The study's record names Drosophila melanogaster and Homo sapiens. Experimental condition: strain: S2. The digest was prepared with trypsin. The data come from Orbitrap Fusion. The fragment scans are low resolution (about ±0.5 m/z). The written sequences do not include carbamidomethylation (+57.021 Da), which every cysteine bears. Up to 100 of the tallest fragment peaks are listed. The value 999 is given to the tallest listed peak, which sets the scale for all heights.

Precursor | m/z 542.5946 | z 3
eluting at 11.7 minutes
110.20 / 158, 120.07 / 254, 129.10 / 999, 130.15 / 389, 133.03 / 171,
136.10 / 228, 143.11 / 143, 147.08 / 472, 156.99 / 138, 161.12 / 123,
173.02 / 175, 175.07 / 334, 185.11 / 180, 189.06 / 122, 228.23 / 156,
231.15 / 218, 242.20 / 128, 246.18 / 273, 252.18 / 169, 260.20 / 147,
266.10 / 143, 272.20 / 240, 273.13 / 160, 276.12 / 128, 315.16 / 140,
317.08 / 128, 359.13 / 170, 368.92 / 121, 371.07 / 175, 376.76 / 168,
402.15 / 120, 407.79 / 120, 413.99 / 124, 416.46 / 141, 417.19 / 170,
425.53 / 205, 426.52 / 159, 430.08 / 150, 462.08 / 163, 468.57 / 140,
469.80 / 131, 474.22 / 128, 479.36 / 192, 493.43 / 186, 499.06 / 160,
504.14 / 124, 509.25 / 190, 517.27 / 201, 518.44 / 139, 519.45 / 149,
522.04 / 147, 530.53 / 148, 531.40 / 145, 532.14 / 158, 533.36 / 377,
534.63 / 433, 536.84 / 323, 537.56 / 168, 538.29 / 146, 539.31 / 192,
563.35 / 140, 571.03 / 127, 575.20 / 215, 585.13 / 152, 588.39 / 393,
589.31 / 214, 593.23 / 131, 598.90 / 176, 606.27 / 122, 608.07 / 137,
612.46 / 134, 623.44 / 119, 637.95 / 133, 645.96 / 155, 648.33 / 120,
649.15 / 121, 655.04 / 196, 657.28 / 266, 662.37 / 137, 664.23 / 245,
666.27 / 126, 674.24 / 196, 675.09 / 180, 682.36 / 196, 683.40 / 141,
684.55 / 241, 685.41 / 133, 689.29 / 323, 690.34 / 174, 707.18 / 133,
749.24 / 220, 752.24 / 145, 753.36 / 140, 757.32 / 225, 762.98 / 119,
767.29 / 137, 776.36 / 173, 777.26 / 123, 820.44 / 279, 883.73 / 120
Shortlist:
- TSKEECDSTASAIVK (confidence 0.99)
Modified residues: only the fixed ones | Formula: C65H112N18O28S | Calculated mass: 1624.7614 Da | Mass error: +0.3 ppm | Matched intensity: 23% | Bonds covered: 12 of 14 | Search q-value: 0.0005 | Measured neutral mass: 1624.762 Da | Order not fixed by the main ion series: C6-D7
Fragment annotation:
129.10  y1-H2O
147.08  y1
189.06  b2
246.18  y2
317.08  b3
359.13  y3
517.27  y5
536.84  precursor-H2O^3+
575.20  b5
588.39  y6
598.90  b11^2+
689.29  y7
690.34  y7 isotope
762.98  y14^2+
776.36  y8